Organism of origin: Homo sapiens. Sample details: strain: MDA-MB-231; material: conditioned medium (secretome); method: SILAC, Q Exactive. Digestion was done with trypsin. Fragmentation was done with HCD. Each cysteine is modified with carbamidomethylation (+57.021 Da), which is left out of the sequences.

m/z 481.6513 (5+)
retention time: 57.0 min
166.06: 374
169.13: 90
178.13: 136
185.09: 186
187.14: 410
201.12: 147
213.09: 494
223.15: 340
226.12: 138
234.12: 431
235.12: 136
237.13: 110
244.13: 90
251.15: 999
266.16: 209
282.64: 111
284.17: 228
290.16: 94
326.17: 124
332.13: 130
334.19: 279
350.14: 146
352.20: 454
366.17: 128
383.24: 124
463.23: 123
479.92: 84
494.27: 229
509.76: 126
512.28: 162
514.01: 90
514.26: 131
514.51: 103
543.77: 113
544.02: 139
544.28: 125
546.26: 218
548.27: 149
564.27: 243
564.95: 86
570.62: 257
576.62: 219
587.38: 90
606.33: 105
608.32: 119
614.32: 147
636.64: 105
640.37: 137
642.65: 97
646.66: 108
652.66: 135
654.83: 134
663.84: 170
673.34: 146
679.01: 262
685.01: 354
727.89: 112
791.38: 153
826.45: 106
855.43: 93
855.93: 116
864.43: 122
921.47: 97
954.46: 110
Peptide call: TLHPDLGTDKDKEQWKEVHK (0.99)
Monoisotopic mass: 2403.2183 Da
Precursor error: +0.8 ppm
Intensity explained: 44%
Cleavages seen: 12 of 19
Protein's organism: Homo sapiens
Observed mass: 2403.220 Da
Order not shown by the fragments: T1-H3, G7-D9, K12-Q14, H19-K20
Peaks accounted for: 187.14 = a2, 266.16 = y2-H2O, 282.64 = b5²⁺, 284.17 = y2, 326.17 = PDL internal, 334.19 = b3-H2O, 350.14 = HPD internal, 352.20 = b3, 366.17 = EVH internal, 383.24 = y3, 463.23 = LHPD internal, 494.27 = y4-H2O, 512.28 = y4, 546.26 = b5-H2O, 564.27 = b5, 576.62 = y14³⁺, 606.33 = y9²⁺, 614.32 = y15³⁺, 640.37 = y5, 652.66 = y16³⁺, 654.83 = y10-H2O²⁺, 663.84 = y10²⁺, 685.01 = y17³⁺, 727.89 = y11²⁺, 826.45 = y6, 855.43 = y14-H2O²⁺, 855.93 = y14-H2O²⁺ M+1, 864.43 = y14²⁺